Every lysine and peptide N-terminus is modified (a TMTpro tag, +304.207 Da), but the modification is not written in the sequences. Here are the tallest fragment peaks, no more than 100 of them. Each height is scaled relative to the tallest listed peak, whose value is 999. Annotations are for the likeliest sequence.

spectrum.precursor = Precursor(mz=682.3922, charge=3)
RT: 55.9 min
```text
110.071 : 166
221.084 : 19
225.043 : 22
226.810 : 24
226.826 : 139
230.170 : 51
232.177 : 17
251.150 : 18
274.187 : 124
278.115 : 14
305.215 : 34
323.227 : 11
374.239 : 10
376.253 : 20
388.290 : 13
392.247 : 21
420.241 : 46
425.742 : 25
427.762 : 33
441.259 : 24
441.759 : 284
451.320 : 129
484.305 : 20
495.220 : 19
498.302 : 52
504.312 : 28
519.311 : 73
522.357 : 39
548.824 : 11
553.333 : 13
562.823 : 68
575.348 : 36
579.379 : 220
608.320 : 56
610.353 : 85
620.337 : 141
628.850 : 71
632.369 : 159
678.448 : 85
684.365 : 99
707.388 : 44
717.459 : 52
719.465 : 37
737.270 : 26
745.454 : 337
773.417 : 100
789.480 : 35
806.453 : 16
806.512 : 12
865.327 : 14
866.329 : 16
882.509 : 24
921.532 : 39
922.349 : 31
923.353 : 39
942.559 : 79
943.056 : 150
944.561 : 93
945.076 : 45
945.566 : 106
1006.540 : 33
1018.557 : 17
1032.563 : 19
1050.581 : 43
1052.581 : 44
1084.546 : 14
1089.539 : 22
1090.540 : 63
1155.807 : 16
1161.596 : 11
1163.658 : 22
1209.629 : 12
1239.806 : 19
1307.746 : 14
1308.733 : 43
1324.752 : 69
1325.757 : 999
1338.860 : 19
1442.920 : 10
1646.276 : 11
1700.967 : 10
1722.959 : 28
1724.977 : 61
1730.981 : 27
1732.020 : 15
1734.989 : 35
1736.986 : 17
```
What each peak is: 451.320 y1 +K, 522.357 y2 +A, 579.379 y3 +G, 678.448 y4 +V, 806.512 y5 +Q, 921.532 y6 +D, 1050.581 y7 +E, 1163.658 y8 +I, 376.253 b1 +A, 504.312 b3 +GA, 575.348 b4 +A, 632.369 b5 +G, 745.454 b6 +L, 882.509 b7 +H, 441.759 b7^2+, 498.302 b8^2+ +I, 562.823 b9^2+ +E, 620.337 b10^2+ +D, 684.365 b11^2+ +Q, 789.480 y5-NH3, 1032.563 y7-H2O, 717.459 a6, 495.220 int. HIED, 110.071 imm H, 305.215 whole tag
Assignment: AGAAGLHIEDQVGAK
Est. probability: 99%
Other possibilities: none in contention
PTMs: only the fixed ones
Molecular formula: C77[13C]14H151N21[15N]4O27
Theoretical neutral mass: 2044.1562 Da
Error: -0.7 ppm
Intensity explained: 39%
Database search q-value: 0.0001
Measured neutral mass: 2044.155 Da
Stretches of unproven order: G2-A3

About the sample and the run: Proteins were digested with trypsin. The mass spectrometer was Orbitrap Fusion Lumos.